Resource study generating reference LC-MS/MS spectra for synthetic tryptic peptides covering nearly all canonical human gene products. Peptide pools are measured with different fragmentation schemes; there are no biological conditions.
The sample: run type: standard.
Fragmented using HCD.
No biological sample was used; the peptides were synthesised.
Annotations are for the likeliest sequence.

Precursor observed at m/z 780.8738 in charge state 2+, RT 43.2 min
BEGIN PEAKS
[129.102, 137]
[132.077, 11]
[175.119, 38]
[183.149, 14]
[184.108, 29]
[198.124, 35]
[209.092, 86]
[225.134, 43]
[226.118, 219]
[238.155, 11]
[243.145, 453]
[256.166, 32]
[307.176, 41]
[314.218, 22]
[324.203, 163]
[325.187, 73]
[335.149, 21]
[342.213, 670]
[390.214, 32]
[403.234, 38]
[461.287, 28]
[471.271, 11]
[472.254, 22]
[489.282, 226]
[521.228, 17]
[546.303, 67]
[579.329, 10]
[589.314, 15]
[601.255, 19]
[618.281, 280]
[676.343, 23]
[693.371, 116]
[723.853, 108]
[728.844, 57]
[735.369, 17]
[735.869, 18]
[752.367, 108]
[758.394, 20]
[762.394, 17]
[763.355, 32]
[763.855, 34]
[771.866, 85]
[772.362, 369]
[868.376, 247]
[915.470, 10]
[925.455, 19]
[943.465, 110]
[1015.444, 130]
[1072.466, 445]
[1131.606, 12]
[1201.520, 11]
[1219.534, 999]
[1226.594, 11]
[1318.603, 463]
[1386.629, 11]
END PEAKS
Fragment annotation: [(175.119, "y1"), (335.149, "y2"), (521.228, "y3"), (618.281, "y4"), (868.376, "y6"), (1015.444, "y7"), (1072.466, "y8"), (1219.534, "y9"), (1318.603, "y10"), (723.853, "y11^2"), (243.145, "b2"), (342.213, "b3"), (489.282, "b4"), (546.303, "b5"), (693.371, "b6"), (943.465, "b8"), (1226.594, "b10"), (1386.629, "b11"), (601.255, "y4-NH3"), (1201.520, "y9-H2O"), (225.134, "b2-H2O"), (226.118, "b2-NH3"), (324.203, "b3-H2O"), (325.187, "b3-NH3"), (471.271, "b4-H2O"), (472.254, "b4-NH3"), (676.343, "b6-NH3"), (762.394, "b7-H2O"), (925.455, "b8-H2O"), (314.218, "a3"), (461.287, "a4"), (915.470, "a8"), (771.866, "precursor-H2O^2"), (772.362, "precursor-NH3^2")]
Putative peptide: NKVFGFSYPWC[Carbamidomethyl]R 0.99
Molecular formula: C74H101N19O17S
Calculated mass: 1559.7344 Da
Precursor mass error: -0.8 ppm
Order not fixed by the main ion series: S7-Y8